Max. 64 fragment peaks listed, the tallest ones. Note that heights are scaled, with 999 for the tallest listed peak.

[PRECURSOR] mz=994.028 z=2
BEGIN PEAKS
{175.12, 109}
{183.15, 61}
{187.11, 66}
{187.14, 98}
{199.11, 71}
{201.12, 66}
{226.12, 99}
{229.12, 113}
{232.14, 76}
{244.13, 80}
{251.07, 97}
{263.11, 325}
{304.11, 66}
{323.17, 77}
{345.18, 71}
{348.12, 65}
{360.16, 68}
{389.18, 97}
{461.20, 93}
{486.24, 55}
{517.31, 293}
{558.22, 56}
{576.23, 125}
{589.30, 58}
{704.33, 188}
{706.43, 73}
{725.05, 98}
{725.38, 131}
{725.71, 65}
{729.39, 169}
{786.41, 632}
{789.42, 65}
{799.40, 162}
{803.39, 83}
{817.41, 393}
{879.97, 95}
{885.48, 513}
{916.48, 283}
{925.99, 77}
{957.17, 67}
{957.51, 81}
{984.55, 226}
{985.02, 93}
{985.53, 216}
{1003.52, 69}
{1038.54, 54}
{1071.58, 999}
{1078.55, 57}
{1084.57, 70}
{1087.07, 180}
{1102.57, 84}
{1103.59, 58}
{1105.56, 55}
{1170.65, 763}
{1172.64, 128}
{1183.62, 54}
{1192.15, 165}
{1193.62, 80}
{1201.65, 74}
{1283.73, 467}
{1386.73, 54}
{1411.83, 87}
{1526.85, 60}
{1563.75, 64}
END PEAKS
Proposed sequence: IDMTDKLVSVVGPDSVVGR
Probability correct: 0.99
Modified residues: none
Share of listed intensity explained: 70%
Bond coverage: 14 of 18
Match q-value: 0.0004
Stretches of unproven order: I1-D2, P13-D14, S15-V17
Peaks accounted for: 175.12 (y1), 232.14 (y2), 517.31 (y5), 729.39 (y7), 786.41 (y8), 885.48 (y9), 984.55 (y10), 1071.58 (y11), 1170.65 (y12), 1283.73 (y13), 1411.83 (y14), 1526.85 (y15), 879.97 (y17++), 229.12 (b2), 360.16 (b3), 461.20 (b4), 576.23 (b5), 704.33 (b6), 817.41 (b7), 916.48 (b8), 1003.52 (b9), 1201.65 (b11), 558.22 (b5-H2O), 799.40 (b7-H2O), 1084.57 (b10-H2O), 201.12 (a2), 789.42 (a7), 985.02 (prec-H2O++), 187.11 (internal VS), 244.13 (internal DK), 345.18 (internal TDK), 985.53 (prec-H2O++ isotope)

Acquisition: Species of origin: Pocillopora acuta. Experimental condition: material: whole larvae (pool of 10); time: planula larva. Peptides were generated by digestion with trypsin. Mass spectrometer: Q Exactive HF. Fragmentation method: HCD.